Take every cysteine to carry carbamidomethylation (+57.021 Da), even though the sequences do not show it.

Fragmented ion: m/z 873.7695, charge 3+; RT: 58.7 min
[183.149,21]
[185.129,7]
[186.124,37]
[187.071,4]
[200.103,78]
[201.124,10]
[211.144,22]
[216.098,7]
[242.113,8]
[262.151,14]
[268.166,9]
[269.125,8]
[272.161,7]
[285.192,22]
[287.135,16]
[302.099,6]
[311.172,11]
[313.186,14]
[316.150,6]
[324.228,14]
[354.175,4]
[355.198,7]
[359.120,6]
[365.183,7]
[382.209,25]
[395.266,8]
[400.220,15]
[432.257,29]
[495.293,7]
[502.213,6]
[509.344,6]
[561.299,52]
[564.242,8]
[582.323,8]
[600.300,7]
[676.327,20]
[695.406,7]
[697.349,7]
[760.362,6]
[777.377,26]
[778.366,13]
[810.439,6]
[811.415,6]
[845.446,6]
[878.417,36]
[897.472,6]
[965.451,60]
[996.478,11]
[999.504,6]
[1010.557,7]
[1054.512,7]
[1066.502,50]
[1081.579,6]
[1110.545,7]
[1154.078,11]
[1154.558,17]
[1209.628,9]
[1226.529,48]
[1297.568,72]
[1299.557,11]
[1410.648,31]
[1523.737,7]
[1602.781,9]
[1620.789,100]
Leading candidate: GAALSLDGEGKPIIACTSTTDEGISR [0.99]
PTMs: only the fixed ones | Molecular formula: C108H183N31O42S | Monoisotopic mass: 2618.2858 Da | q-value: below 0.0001 | Taxon: Dreissena polymorpha | Precursor neutral mass: 2618.287 Da
Fragment annotation:
[183.149,21] "int. PI-CO"
[185.129,7] "int. AL"
[186.124,37] "int. GK"
[187.071,4] "int. GE"
[200.103,78] "b3"
[201.124,10] "int. LS"
[211.144,22] "int. PI"
[216.098,7] "?"
[242.113,8] "?"
[262.151,14] "y2"
[268.166,9] "?"
[269.125,8] "?"
[272.161,7] "int. ALS"
[285.192,22] "a4"
[287.135,16] "?"
[302.099,6] "int. DGE"
[311.172,11] "?"
[313.186,14] "b4"
[316.150,6] "int. SLD"
[324.228,14] "int. PII"
[354.175,4] "?"
[355.198,7] "?"
[359.120,6] "int. DGEG"
[365.183,7] "?"
[382.209,25] "b5-H2O"
[395.266,8] "int. PIIA"
[400.220,15] "b5"
[432.257,29] "y4"
[495.293,7] "b6-H2O"
[502.213,6] "?"
[509.344,6] "?"
[561.299,52] "y5"
[564.242,8] "?"
[582.323,8] "?"
[600.300,7] "?"
[676.327,20] "y6"
[695.406,7] "?"
[697.349,7] "?"
[760.362,6] "?"
[777.377,26] "y7"
[778.366,13] "?"
[810.439,6] "?"
[811.415,6] "?"
[845.446,6] "?"
[878.417,36] "y8"
[897.472,6] "?"
[965.451,60] "y9"
[996.478,11] "y19^2"
[999.504,6] "b11"
[1010.557,7] "?"
[1054.512,7] "?"
[1066.502,50] "y10"
[1081.579,6] "?"
[1110.545,7] "y21^2"
[1154.078,11] "?"
[1154.558,17] "?"
[1209.628,9] "?"
[1226.529,48] "y11"
[1297.568,72] "y12"
[1299.557,11] "?"
[1410.648,31] "y13"
[1523.737,7] "y14"
[1602.781,9] "y15-H2O"
[1620.789,100] "y15"

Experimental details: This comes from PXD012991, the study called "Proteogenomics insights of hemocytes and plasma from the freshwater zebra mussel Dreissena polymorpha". The specimen is from Dreissena polymorpha. The digest was prepared with trypsin. What were the spectra measured on? Q Exactive.